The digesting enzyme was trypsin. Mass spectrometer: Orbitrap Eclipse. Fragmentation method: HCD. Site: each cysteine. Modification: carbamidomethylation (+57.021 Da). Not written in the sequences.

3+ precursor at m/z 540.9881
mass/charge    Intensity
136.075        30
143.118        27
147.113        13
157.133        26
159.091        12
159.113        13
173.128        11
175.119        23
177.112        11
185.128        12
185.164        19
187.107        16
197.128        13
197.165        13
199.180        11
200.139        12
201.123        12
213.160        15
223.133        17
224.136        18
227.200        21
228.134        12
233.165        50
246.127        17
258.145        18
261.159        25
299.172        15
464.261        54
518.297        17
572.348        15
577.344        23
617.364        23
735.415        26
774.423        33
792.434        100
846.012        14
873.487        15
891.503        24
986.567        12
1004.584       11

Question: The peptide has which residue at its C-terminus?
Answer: R (arginine).

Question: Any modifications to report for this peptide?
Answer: No, there is none to report.

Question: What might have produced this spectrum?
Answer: FIVTGVLVGGTIFAAR (very strong)

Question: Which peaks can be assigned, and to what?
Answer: 175.119: y1; 464.261: y4; 577.344: y5; 735.415: y7; 792.434: y8; 891.503: y9; 1004.584: y10; 261.159: b2; 518.297: b5; 617.364: b6; 774.423: y8-18; 873.487: y9-18; 233.165: a2; 173.128: int VT-28; 185.164: int IV-28; 201.123: int VT; 213.160: int IV; 258.145: int VTG

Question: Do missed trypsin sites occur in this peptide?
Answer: Missed cleavages: none.